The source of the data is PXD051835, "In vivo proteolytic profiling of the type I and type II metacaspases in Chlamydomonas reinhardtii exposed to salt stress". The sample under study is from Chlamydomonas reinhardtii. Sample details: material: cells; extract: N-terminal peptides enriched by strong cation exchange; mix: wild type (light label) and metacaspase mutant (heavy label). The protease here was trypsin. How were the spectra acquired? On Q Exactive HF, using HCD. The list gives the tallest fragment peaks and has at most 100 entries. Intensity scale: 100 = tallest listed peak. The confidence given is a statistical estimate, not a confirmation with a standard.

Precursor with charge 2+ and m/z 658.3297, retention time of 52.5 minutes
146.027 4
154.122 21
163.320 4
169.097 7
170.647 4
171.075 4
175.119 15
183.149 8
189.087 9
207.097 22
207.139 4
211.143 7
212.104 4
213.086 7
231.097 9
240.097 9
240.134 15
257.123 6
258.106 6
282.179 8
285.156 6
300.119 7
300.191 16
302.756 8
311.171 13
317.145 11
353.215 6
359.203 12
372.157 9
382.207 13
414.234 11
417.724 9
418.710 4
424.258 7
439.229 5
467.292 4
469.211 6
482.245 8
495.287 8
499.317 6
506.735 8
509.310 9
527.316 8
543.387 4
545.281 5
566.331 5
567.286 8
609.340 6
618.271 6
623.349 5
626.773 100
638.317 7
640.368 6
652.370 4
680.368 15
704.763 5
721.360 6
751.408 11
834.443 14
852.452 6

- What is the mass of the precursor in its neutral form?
  Take the m/z, subtract 1.00728, multiply what remains by 2, and you get 1314.645 Da.

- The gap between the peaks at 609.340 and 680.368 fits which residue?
  For a gap of 71.028, the match is alanine (A), with residue mass 71.037.

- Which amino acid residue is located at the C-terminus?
  That is serine (S).

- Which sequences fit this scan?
  LPAAAAGGAATEQTS, probability 0.99

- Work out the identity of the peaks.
  207.097 y2, 680.368 b9, 240.134 internal-PAA, 834.443 b11-H2O, 382.207 internal-PAAAA, 311.171 internal-PAAA, 751.408 b10, 317.145 y3-H2O, 189.087 y2-H2O, 495.287 b6, 183.149 a2, 282.179 b3, 424.258 b5, 211.143 b2, 852.452 b11, 353.215 b4, 285.156 internal-AAAA, 257.123 internal-AAGG, 609.340 b8, 618.271 y6-H2O, 439.229 internal-PAAAAG, 467.292 a6, 652.370 a9

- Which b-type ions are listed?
  b2, b3, b4, b5, b6, b8, b9, b10 and b11.